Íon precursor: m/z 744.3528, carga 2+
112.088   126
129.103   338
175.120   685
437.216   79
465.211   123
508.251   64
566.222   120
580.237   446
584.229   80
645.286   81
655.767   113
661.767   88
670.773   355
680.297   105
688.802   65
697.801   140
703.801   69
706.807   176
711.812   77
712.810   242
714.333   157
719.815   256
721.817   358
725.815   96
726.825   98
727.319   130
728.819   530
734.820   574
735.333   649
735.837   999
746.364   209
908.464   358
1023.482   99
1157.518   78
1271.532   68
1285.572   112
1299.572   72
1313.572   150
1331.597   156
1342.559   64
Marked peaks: immonium R-NH3 (112.088), y1 (175.120), a4 (437.216), b4 (465.211), b5 (580.237), y11^2 (680.297), p-H2O^2 (735.333), p-NH3^2 (735.837), y7 (908.464), y8 (1023.482), y10-NH3 (1271.532), b11 (1313.572), y11-NH3 (1342.559)
Proposed peptide: KANEDNQLSYQR and a sodium ion in place of a proton (+21.982 Da), position not fixed by the fragments
Certainty: 0.40
Precursor neutral mass: 1486.691 Da

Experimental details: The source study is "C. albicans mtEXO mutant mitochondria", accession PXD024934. The material is from Candida albicans. Sample conditions: material: isolated mitochondria; extract: FASP trypsin digest. The protein sample was treated with trypsin for digestion. Fragmentation was carried out by HCD, with LTQ Orbitrap Elite as the instrument.